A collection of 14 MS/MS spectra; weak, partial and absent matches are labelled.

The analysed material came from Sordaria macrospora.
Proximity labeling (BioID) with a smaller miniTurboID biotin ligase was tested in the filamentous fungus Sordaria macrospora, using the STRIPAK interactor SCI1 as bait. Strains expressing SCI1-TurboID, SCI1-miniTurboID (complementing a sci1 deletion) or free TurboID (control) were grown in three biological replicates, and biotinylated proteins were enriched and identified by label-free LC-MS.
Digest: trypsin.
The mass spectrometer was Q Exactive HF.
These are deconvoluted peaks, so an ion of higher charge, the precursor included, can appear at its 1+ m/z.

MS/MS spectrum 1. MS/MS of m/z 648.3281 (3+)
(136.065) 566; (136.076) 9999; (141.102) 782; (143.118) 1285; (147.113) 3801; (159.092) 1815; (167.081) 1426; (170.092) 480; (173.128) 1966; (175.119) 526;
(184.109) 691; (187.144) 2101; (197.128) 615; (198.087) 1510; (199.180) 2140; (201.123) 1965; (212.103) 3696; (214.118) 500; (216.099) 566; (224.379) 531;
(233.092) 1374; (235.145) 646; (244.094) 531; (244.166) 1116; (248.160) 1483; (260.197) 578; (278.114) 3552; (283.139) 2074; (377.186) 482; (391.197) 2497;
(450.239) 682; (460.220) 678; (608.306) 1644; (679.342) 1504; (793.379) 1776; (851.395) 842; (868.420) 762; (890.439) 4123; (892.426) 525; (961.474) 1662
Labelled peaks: 147.113: y1 +K | 248.160: y2 +T | 450.239: y4 +AM | 608.306: y6 +GT | 679.342: y7 +A | 793.379: y8 +N | 890.439: y9 +P | 961.474: y10 +A | 278.114: b2 +YN | 391.197: b3 +I | 868.420: b7 | 851.395: b7-NH3 | 184.109: int. PN-CO | 198.087: int. NT-H2O | 212.103: int. PN | 214.118: int. VN | 216.099: int. NT | 283.139: int. APN | 136.076: immonium Y
Proposed peptide: YNIYVNTIAPNAGTAMTK as its M+1 isotope
Reliability: 98%
Lower-ranked matches: none in contention
Protein match: Peroxisomal hydratase-dehydrogenase-epimerase (SMACR_09269, A0A8S8ZHD1)

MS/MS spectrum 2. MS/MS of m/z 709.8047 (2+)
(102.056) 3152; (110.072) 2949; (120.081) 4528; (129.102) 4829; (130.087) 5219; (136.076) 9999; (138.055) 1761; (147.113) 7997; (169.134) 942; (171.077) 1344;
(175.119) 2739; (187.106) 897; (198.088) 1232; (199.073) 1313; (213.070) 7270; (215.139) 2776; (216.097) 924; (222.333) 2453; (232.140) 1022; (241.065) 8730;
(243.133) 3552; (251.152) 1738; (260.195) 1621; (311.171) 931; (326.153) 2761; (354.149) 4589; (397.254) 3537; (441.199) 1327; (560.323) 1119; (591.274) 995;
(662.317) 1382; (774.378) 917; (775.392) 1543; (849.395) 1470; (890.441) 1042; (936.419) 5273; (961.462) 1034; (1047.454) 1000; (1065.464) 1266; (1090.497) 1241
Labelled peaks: 147.113: y1 +K | 260.195: y2 +I | 397.254: y3 +H | 560.323: y4 +Y | 849.395: y6 +C(+57.02)E | 936.419: y7 +S | 1065.464: y8 +E | 241.065: b2 +C(+39.99)P | 354.149: b3 +I | 129.102: y1-H2O | 130.087: y1-NH3 | 1047.454: y8-H2O | 213.070: a2 | 326.153: a3 | 215.139: int. IE-CO | 243.133: int. IE | 251.152: int. HI | 102.056: immonium E | 110.072: immonium H | 136.076: immonium Y
Proposed peptide: C(+39.99)PIESC(+57.02)EYHIK
Reliability: 75%
Lower-ranked matches: none in contention

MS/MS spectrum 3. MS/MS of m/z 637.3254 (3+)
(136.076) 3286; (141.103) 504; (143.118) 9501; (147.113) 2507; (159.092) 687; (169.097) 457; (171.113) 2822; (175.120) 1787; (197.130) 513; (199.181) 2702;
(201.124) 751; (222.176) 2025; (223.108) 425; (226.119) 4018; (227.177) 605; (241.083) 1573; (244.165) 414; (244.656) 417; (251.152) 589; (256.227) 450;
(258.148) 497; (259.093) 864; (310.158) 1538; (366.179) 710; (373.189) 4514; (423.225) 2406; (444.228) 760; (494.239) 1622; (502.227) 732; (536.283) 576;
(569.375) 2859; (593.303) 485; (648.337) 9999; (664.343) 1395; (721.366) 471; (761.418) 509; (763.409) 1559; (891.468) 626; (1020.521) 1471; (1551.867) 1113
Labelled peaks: 147.113: y1 +K | 423.225: y3 +FE | 648.337: y5 +PQ | 761.418: y6 +I | 171.113: b2 +AV | 536.283: b5 +DLH | 664.343: b6 +Q | 763.409: b7 +V | 891.468: b8 +Q | 1020.521: b9 +E | 143.118: a2 | 258.148: a3 | 226.119: int. PQ | 241.083: int. EE-H2O | 251.152: int. LH | 259.093: int. EE | 366.179: int. DLH | 373.189: int. PQF | 494.239: int. DLHQ | 502.227: int. PQFE
Proposed peptide: AVDLHQVQEEIPQFEK
Reliability: 99%
Lower-ranked matches: none in contention
Precursor error: -2.0 ppm | Protein match: Major facilitator superfamily (MFS) profile domain-containing protein (SMACR_08038, A0A8S8ZRH2)

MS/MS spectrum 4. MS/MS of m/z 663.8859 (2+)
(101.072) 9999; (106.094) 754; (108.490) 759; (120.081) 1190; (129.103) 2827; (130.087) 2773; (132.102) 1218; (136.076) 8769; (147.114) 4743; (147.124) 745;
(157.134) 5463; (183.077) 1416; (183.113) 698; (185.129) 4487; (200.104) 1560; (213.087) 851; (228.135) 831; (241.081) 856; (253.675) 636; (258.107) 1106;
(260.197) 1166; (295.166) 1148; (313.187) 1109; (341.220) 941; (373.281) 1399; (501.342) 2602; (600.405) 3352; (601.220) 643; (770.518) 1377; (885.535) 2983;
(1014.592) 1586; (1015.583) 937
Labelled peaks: 147.114: y1 +K | 260.197: y2 +I | 373.281: y3 +L | 501.342: y4 +Q | 600.405: y5 +V | 770.518: y7 +GI | 885.535: y8 +D | 1014.592: y9 +E | 185.129: b2 +IA | 313.187: b3 +Q | 129.103: y1-H2O | 130.087: y1-NH3 | 157.134: a2 | 200.104: int. AQ | 228.135: int. VQ | 258.107: int. QE | 341.220: int. IVQ | 101.072: immonium Q
Proposed peptide: IAQEDGIVQLIK
Reliability: 99%
Lower-ranked matches: none in contention
Precursor error: +1.3 ppm | Protein match: Biotin carboxylase (SMACR_09567, A0A8S8ZG96)

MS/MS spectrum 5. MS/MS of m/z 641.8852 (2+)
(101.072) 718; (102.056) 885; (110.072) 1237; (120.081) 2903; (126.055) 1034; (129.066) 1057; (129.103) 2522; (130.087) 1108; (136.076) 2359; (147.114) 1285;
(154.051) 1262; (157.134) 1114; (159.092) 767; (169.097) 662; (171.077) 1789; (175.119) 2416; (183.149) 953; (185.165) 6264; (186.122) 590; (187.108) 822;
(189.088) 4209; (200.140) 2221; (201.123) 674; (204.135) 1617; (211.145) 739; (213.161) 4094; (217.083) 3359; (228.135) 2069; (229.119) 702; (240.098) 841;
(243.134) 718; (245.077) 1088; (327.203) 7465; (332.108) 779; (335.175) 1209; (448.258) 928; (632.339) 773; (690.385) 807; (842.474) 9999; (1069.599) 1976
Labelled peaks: 175.119: y1 +R | 632.339: y5 | 842.474: y7 +PL | 1069.599: y9 +NL | 213.161: b2 +VI | 327.203: b3 +N | 185.165: a2 | 183.149: int. LP-CO | 200.140: int. IN-CO | 201.123: int. VE-CO | 211.145: int. LP | 228.135: int. IN | 229.119: int. VE | 101.072: immonium Q | 102.056: immonium E
Proposed peptide: VINLPLVEQTR as its M+1 isotope
Reliability: 90%
Lower-ranked matches: none in contention
Protein match: Rho-GAP domain-containing protein (SMACR_08043, A0A8S8ZTG7)

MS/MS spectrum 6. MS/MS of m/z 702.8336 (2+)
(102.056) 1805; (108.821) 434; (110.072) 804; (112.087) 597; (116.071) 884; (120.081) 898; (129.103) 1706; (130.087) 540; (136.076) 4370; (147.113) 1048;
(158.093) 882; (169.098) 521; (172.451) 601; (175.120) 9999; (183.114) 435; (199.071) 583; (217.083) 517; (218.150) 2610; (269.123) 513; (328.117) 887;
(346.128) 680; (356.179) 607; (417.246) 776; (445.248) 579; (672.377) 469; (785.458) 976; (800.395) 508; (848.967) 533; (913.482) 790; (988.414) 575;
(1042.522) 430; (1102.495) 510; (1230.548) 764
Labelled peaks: 175.120: y1 +R | 417.246: y3 +IE | 217.083: b2 +(+27.99)-ST | 346.128: b3 +E | 988.414: b8 | 1230.548: b10 +IE | 158.093: y1-NH3 | 800.395: y6-NH3 | 913.482: y7-NH3 | 1042.522: y8-NH3 | 199.071: b2-H2O | 328.117: b3-H2O | 102.056: immonium E | 112.087: immonium R-NH3
Proposed peptide: (+27.99)-STEELDREIER
Reliability: 35%
Lower-ranked matches: none in contention

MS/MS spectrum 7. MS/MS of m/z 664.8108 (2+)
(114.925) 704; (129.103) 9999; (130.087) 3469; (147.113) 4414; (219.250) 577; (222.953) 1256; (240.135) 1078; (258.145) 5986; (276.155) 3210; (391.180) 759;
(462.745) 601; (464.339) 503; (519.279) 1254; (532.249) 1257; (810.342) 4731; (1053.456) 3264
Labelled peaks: 147.113: y1 +K | 276.155: y2 +E | 391.180: y3 +D | 519.279: y4 +K | 532.249: b4 | 810.342: b6 +YD | 1053.456: b8 +KD | 129.103: y1-H2O | 130.087: y1-NH3 | 258.145: y2-H2O
Proposed peptide: (+27.99)-FRAEYDKDEK
Reliability: 85%
Lower-ranked matches: none in contention
Precursor error: +2.0 ppm | Protein match: Uncharacterized protein (SMACR_05559, A0A8S8ZTV1)

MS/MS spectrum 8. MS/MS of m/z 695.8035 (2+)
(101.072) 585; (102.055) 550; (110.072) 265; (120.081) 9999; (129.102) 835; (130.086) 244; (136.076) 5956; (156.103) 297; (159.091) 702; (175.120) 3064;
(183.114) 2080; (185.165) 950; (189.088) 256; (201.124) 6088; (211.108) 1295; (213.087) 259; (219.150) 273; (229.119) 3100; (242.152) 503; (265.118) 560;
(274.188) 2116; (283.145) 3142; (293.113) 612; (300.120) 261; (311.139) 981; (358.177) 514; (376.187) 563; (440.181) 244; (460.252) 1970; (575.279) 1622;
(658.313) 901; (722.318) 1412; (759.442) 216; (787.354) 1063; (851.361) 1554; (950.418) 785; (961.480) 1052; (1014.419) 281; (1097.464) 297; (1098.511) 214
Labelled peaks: 175.120: y1 +R | 1098.511: y9 | 293.113: b2 +EY | 722.318: b6 | 851.361: b7 +T(+27.99) | 1014.419: b8 +Y | 102.055: a1 | 265.118: a2 | 136.076: immonium Y
Proposed peptide: EYDTGRT(+27.99)YMAR
Reliability: 70%
Lower-ranked matches: EYDT(+27.99)GRTYMAR (prob. 20%)
Protein match: ANP1 protein (SMACR_05540, A0A8S8ZTX1)

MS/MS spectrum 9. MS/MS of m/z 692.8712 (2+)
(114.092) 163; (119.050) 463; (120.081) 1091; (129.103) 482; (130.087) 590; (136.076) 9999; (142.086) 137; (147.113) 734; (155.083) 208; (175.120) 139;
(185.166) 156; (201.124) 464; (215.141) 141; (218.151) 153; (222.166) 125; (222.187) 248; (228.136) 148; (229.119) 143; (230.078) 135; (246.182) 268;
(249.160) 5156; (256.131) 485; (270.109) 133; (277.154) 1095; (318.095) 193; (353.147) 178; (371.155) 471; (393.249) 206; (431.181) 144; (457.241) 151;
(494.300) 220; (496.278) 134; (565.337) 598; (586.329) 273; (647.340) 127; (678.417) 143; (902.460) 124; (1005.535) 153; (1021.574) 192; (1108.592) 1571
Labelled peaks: 147.113: y1 +K | 246.182: y2 +V | 393.249: y3 +F | 494.300: y4 +T | 565.337: y5 +A | 678.417: y6 +L | 1021.574: y9 +DDL | 1108.592: y10 +S | 277.154: b2 +YL | 129.103: y1-H2O | 130.087: y1-NH3 | 249.160: a2 | 201.124: int. LS | 229.119: int. DL | 318.095: int. SDD | 431.181: int. LSDD | 120.081: immonium F | 136.076: immonium Y
Proposed peptide: YLSDDLLATFVK
Reliability: 99%
Lower-ranked matches: none in contention
Precursor error: -0.5 ppm | Protein match: TATA-binding protein interacting (TIP20) domain-containing protein (SMACR_07972, A0A8S8ZMD9)

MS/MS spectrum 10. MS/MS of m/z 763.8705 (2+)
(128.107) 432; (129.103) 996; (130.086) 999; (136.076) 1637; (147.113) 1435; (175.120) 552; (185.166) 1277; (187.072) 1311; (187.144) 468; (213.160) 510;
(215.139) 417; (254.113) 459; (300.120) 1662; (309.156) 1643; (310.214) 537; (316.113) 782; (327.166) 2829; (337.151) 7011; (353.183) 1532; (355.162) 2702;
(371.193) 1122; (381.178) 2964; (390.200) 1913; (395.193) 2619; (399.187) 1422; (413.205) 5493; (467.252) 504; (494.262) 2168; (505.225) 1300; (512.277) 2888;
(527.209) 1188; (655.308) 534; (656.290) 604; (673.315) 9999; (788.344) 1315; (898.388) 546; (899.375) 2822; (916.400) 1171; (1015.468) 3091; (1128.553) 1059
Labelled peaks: 147.113: y1 +K | 390.200: y3 +NE | 505.225: y4 +D | 673.315: y6 +PA | 788.344: y7 +D | 916.400: y8 +Q | 1015.468: y9 +V | 1128.553: y10 +L | 399.187: b4 | 512.277: b5 +L | 129.103: y1-H2O | 130.086: y1-NH3 | 655.308: y6-H2O | 656.290: y6-NH3 | 898.388: y8-H2O | 899.375: y8-NH3 | 381.178: b4-H2O | 494.262: b5-H2O | 371.193: a4 | 185.166: int. LV-CO | 187.072: int. AD | 187.144: int. TL-CO | 213.160: int. LV | 215.139: int. TL | 300.120: int. D(-18.01)TT | 413.205: int. D(-18.01)TTL | 527.209: int. PADNE
Proposed peptide: VD(-18.01)TTLVQDPADNEK
Reliability: 70%
Lower-ranked matches: VDT(-18.01)TLVQDPADNEK (prob. 10%); VDTT(-18.01)LVQDPADNEK (prob. 10%)
Protein match: Uncharacterized protein (SMACR_01282, A0A8S8ZXI4)

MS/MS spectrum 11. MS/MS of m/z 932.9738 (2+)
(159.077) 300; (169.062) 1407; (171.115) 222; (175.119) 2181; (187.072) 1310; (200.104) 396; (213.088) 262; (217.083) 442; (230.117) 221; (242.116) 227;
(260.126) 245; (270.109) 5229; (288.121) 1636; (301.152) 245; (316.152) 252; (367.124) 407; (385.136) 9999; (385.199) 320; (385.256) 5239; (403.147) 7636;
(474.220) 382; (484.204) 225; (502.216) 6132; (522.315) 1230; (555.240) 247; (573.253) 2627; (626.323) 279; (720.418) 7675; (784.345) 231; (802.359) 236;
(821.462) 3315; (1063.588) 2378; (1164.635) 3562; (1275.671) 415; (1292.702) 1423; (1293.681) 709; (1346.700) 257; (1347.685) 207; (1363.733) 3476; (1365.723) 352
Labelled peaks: 175.119: y1 +R | 385.256: y3 +PI | 522.315: y4 +H | 720.418: y6 +PT | 821.462: y7 +T | 1063.588: y9 +EL | 1164.635: y10 +T | 1292.702: y11 +Q | 1363.733: y12 +A | 187.072: b2 +(+27.99)-SA | 288.121: b3 +T | 403.147: b4 +D | 502.216: b5 +V | 573.253: b6 +A | 802.359: b8 +QT | 1275.671: y11-NH3 | 1346.700: y12-NH3 | 169.062: b2-H2O | 270.109: b3-H2O | 385.136: b4-H2O | 484.204: b5-H2O | 555.240: b6-H2O | 784.345: b8-H2O | 159.077: a2 | 260.126: a3 | 474.220: a5 | 171.115: int. VA | 200.104: int. AQ | 217.083: int. TD | 301.152: int. AQT | 316.152: int. TDV
Proposed peptide: (+27.99)-SATDVAQTELTPTHPIR
Reliability: 90%
Lower-ranked matches: none in contention
Precursor error: +0.2 ppm | Protein match: 14-3-3 domain-containing protein (SMACR_04577, A0A8S9A2I6)

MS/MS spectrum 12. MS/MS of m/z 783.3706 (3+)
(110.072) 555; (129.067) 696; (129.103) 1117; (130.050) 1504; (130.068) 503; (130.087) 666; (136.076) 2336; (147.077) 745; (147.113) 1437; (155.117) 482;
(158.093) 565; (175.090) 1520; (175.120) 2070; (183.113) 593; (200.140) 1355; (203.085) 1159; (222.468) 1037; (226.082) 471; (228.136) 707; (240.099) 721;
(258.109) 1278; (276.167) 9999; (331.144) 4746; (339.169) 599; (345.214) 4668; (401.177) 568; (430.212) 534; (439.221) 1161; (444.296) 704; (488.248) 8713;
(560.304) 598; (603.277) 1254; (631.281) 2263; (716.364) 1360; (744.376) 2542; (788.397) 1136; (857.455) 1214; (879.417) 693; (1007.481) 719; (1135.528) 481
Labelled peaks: 147.113: y1 +K | 345.214: y3 +PT | 560.304: y5 +SQ | 788.397: y7 +PM | 401.177: b3 +RED | 631.281: b5 +MV | 744.376: b6 +I | 857.455: b7 +L | 129.103: y1-H2O | 130.087: y1-NH3 | 228.136: y4-H2O²⁺
Proposed peptide: REDMVILTDDQQN(+0.98)PMSQPTK as its M+1 isotope
Reliability: 50%
Lower-ranked matches: REDMVILTDDQQ(+0.98)NPMSQPTK as its M+1 isotope (prob. 15%); REDMVILTDDQ(+0.98)QNPMSQPTK as its M+1 isotope (prob. 15%); REDMVILTDDQQNPMSQPTK as its M+2 isotope (prob. 10%)
Protein match: Peptidase C14 caspase domain-containing protein (SMACR_08290, A0A8S8ZJ58)

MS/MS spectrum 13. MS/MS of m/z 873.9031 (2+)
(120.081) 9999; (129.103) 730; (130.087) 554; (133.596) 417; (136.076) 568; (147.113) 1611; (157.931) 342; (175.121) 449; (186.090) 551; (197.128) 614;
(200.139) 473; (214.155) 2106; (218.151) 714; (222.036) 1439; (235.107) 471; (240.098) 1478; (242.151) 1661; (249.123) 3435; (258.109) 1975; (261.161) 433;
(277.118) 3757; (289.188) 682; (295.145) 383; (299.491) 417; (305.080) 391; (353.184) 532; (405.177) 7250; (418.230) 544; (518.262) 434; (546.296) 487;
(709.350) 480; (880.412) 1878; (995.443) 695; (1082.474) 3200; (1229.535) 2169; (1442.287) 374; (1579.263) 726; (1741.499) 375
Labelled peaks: 147.113: y1 +K | 218.151: y2 +A | 289.188: y3 +A | 418.230: y4 +E | 709.350: y6 +YQ | 880.412: y8 +GN | 995.443: y9 +N(+0.98) | 1082.474: y10 +S | 1229.535: y11 +F | 277.118: b2 +FE | 405.177: b3 +Q | 518.262: b4 +L | 129.103: y1-H2O | 130.087: y1-NH3 | 200.139: y2-H2O | 249.123: a2 | 214.155: int. QL-CO | 235.107: int. FS | 240.098: int. EQ-H2O | 242.151: int. QL | 258.109: int. EQ | 261.161: int. LF | 120.081: immonium F | 136.076: immonium Y
Proposed peptide: FEQLFSN(+0.98)GNYQEAAK
Reliability: 98%
Lower-ranked matches: none in contention
Precursor error: +1.1 ppm | Protein match: Clathrin heavy chain (SMACR_05963, A0A8S8ZQY1)

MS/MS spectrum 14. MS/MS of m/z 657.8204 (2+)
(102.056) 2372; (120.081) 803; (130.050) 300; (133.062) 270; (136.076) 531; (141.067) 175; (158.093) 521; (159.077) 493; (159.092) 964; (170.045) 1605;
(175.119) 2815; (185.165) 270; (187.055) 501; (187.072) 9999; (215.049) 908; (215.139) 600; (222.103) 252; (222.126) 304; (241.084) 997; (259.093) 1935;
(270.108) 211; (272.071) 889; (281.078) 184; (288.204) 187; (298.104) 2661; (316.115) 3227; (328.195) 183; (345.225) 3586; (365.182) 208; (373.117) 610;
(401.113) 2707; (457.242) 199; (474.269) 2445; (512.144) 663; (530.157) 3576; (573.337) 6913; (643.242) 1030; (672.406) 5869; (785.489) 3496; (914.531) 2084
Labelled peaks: 175.119: y1 +R | 288.204: y2 +L | 345.225: y3 +G | 474.269: y4 +E | 573.337: y5 +V | 672.406: y6 +V | 785.489: y7 +L | 914.531: y8 +E | 215.049: b2 +C(+39.99)A | 272.071: b3 +G | 401.113: b4 +E | 530.157: b5 +E | 643.242: b6 +L | 158.093: y1-NH3 | 328.195: y3-NH3 | 457.242: y4-NH3 | 512.144: b5-H2O | 187.055: a2 | 373.117: a4 | 159.077: int. GE-CO | 187.072: int. GE | 241.084: int. EE-H2O | 259.093: int. EE | 298.104: int. GEE-H2O | 316.115: int. GEE | 102.056: immonium E
Proposed peptide: C(+39.99)AGEELVVEGLR
Reliability: 75%
Lower-ranked matches: none in contention